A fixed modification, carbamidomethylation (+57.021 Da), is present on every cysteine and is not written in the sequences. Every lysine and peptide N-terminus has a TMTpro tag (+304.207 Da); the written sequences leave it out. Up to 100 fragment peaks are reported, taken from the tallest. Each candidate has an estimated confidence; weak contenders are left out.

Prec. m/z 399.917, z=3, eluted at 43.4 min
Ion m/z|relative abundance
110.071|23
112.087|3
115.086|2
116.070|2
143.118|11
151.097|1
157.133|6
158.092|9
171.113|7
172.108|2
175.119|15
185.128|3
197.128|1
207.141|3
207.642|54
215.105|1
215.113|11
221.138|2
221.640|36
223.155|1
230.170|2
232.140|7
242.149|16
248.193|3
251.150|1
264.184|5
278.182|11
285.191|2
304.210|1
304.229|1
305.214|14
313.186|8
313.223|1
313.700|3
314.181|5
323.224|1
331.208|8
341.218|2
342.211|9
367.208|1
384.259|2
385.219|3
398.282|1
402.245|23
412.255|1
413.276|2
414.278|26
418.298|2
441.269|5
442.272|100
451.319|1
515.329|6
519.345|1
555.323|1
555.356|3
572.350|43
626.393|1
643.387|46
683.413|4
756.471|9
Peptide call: HLAGLAVGR, very strong, 99%
Modifications: only the fixed ones | Chemical formula: C47[13C]7H93N15[15N]2O13 | Cleavages seen: 8 of 8 | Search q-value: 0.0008 | Taxon: Homo sapiens | Precursor neutral mass: 1196.729 Da
Fragment annotation:
- immonium H, 110.071
- immonium R-NH3, 112.087
- internal-GL-CO, 143.118
- internal-LA-CO, 157.133
- y1-NH3, 158.092
- internal-GL, 171.113
- y1, 175.119
- internal-LA, 185.128
- y2-NH3, 215.113
- b1^2, 221.640
- y2, 232.140
- internal-LAG, 242.149
- b2^2, 278.182
- whole tag, 305.214
- internal-AGLA, 313.186
- b3^2, 313.700
- y3-NH3, 314.181
- y3, 331.208
- internal-GLAV, 341.218
- b4^2, 342.211
- y4-NH3, 385.219
- y4, 402.245
- a1, 414.278
- b1, 442.272
- y5, 515.329
- y6-NH3, 555.323
- b2, 555.356
- y6, 572.350
- b3, 626.393
- y7, 643.387
- b4, 683.413
- y8, 756.471

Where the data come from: The sample was prepared from Homo sapiens. The digest was prepared with trypsin. Fragment spectra were generated by HCD and measured on Orbitrap Exploris 480.